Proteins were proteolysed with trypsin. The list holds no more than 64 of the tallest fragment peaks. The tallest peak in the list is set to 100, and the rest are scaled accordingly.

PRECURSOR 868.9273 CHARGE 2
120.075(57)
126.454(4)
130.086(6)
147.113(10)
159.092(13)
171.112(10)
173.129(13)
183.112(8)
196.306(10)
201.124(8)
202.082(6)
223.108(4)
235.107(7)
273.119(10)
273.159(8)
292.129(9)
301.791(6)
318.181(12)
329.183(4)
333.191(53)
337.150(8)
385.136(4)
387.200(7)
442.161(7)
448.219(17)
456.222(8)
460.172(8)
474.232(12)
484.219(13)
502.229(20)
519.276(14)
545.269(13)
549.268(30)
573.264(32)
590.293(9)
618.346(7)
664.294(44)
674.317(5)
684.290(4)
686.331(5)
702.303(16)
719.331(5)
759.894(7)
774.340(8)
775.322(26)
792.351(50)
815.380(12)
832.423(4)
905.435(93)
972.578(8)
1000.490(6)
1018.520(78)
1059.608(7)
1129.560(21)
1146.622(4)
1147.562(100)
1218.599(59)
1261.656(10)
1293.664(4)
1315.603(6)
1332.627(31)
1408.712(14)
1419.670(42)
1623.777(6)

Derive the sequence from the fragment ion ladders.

The neutral mass is 1735.840 Da for the 2+ precursor at m/z 868.9273.

Take water plus a proton (19.018) as the start and read the y series from the C-terminus:
y1 147.113: +128.095 = K
y2 333.191: +186.078 = W
y3 448.219: +115.028 = D
y4 549.268: +101.049 = T
y5 664.294: +115.026 = D
y6 792.351: +128.057 = Q
y7 905.435: +113.084 = L/I
y8 1018.520: +113.085 = L/I
y9 1147.562: +129.042 = E
y10 1218.599: +71.037 = A
y12 1419.670: +201.071 = a mass that would fit N + S
y14 1623.777: +204.107 = a mass that would fit F + G
Last y ion to MH+: 113.07 = L/I

b ladder (N-terminus first), start = proton (1.007):
b2 171.112: +170.105 = a mass that would fit A + V, or G + L/I
b3 318.181: +147.069 = F
b? 590.293: +272.112 = a gap, not read here
b? 719.331: +129.038 = E
b? 832.423: +113.092 = L/I

b 171.112 plus y 1623.777 differs from the neutral mass plus two protons by 57.03 = G

That gives LGF[gap 201.071]AELLQDTDWK; these steps do not settle the rest. I and L are not distinguished.

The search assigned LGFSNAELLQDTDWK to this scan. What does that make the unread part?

The gap of 201.071 is SN, calculated 201.075.
The whole peptide comes to 1735.842 Da, against 1735.840 measured.

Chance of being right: 0.99
Identified fragments: 147.113 -> y1 | 333.191 -> y2 | 448.219 -> y3 | 549.268 -> y4 | 664.294 -> y5 | 792.351 -> y6 | 905.435 -> y7 | 1018.520 -> y8 | 1147.562 -> y9 | 1218.599 -> y10 | 1419.670 -> y12 | 1623.777 -> y14 | 171.112 -> b2 | 318.181 -> b3 | 590.293 -> b6 | 719.331 -> b7 | 832.423 -> b8 | 130.086 -> y1-NH3 | 774.340 -> y6-H2O | 775.322 -> y6-NH3 | 1129.560 -> y9-H2O | 387.200 -> b4-H2O | 502.229 -> b5-NH3 | 573.264 -> b6-NH3 | 702.303 -> b7-NH3 | 202.082 -> internal SN | 235.107 -> internal FS | 273.119 -> internal SNA | 292.129 -> internal GFS | 159.092 -> Imm-W
Probable second peptide in the scan: SLQFDSSGALLVVESGK/2 at m/z 868.96, with 201.124 -> b2 | 329.183 -> b3 | 519.276 -> y5 | 618.346 -> y6 | 972.578 -> y10 | 1059.608 -> y11 | 1261.656 -> y13